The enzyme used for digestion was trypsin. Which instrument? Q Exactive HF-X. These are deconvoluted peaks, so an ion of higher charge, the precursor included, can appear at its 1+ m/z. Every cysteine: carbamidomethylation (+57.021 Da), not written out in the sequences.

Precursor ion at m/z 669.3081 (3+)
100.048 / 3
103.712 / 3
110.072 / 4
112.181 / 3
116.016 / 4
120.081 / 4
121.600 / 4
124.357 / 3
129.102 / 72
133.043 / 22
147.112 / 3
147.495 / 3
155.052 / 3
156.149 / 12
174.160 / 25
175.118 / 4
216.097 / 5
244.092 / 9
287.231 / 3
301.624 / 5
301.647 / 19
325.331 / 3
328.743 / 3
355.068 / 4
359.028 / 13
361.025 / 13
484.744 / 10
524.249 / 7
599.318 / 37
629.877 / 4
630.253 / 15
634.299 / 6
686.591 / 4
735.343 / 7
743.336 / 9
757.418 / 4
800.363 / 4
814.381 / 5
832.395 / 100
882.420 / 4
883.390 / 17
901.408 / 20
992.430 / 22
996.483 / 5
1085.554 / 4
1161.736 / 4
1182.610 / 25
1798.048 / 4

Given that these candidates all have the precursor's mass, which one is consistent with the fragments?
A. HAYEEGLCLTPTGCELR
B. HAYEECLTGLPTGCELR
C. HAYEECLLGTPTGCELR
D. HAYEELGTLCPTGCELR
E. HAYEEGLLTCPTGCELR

Best fit: D
Looking at matched b and y ions, we get 6 for A, 5 for B, 5 for C, 9 for D and 7 for E.

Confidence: almost certain
Explained peaks: Imm-H = 110.072; Imm-C(cam) = 133.043; y1 = 175.118; b5 = 630.253; y5 = 634.299; y6 = 735.343; b6 = 743.336; b7 = 800.363; y7-H2O = 814.381; y7 = 832.395; b8-H2O = 883.390; b8 = 901.408; y8 = 992.430; b9-H2O = 996.483